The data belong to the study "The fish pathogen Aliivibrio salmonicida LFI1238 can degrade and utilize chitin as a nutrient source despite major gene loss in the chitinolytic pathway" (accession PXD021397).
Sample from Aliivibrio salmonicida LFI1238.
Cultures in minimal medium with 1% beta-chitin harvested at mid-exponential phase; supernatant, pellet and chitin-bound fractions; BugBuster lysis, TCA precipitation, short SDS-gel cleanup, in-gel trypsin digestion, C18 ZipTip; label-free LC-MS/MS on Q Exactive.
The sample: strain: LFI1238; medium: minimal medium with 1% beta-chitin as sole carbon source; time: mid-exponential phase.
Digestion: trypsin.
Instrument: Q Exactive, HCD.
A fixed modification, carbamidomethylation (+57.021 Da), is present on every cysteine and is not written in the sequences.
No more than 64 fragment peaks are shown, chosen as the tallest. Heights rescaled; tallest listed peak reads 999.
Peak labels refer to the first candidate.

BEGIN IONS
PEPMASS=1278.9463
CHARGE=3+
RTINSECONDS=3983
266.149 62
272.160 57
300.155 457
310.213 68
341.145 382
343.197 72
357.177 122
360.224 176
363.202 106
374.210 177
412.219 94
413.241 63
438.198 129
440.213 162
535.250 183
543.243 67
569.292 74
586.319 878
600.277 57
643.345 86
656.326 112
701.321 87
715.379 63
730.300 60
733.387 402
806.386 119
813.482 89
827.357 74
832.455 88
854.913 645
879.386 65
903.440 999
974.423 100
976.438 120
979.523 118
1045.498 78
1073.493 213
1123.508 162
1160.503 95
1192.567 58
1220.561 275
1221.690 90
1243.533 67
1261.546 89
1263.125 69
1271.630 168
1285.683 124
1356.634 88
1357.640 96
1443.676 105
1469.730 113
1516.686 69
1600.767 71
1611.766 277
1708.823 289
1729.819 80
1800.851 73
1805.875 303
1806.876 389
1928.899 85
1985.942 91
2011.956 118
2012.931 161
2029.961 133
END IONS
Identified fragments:
360.224	y3
586.319	y5
733.387	y6
832.455	y7
979.523	y8
1271.630	y10
1443.676	y12
1611.766	y14
806.386	y14++
1708.823	y15
854.913	y15++
1805.875	y16
903.440	y16++
300.155	b3
413.241	b4
656.326	b6
1356.634	b12
1469.730	b13
1600.767	b14
1729.819	b15
1800.851	b16
1928.899	b17
2029.961	b18
343.197	y3-NH3
569.292	y5-NH3
715.379	y6-H2O
2011.956	b18-H2O
2012.931	b18-NH3
272.160	a3
266.149	internal PPA
341.145	internal PEN
357.177	internal IDQ
363.202	internal PPPA
438.198	internal PPAGD
440.213	internal PENV
535.250	internal PPPAGD
1357.640	b12 iso1
1806.876	y16 iso1
Peptide: GELIDQITSDFHLMEAQTPPPAGDYEFVFPENVK, very strong
Modified residues: none | Elemental formula: C174H256N40O56S | Precursor mass error: +0.9 ppm | Share of listed intensity explained: 75% | Bonds covered: 19 of 33 | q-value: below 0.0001 | Protein match: GlcNAc-binding protein A (gbpA, B6EQB6) | Species: Aliivibrio salmonicida | Observed mass: 3833.817 Da | Residues the ladder does not order: G1-L3, D5-Q6, I7-H12, P21-A22, G23-D24, Y25-E26, P30-E31, N32-K34